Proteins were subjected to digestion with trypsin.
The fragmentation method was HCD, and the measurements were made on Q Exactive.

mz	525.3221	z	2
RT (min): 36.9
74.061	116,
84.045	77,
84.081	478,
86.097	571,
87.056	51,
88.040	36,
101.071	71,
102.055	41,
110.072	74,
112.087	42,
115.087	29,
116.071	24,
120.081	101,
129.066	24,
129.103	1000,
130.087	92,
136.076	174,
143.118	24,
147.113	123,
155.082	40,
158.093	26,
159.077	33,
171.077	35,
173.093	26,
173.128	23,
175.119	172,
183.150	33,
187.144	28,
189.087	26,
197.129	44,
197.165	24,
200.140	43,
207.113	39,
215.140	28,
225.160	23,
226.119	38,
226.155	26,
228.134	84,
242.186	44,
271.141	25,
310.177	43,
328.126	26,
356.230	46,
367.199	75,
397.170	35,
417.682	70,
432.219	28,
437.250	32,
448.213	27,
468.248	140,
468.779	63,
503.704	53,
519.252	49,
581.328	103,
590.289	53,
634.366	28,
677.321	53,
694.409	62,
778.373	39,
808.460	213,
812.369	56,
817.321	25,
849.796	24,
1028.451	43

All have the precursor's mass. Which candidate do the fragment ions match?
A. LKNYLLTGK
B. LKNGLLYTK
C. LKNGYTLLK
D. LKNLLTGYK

Option D.

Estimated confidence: 0.99
Matched peaks:
- T immonium, 74.06
- K-17 immonium, 84.08
- L/I immonium, 86.10
- N immonium, 87.06
- y1-18, 129.10
- y1-17, 130.09
- Y immonium, 136.08
- y1, 147.11
- b2-17, 225.16
- b4-18^2, 226.16
- b2, 242.19
- y2, 310.18
- b3, 356.23
- y3, 367.20
- y4, 468.25
- y8^2, 468.78
- y5, 581.33
- y6, 694.41
- y7, 808.46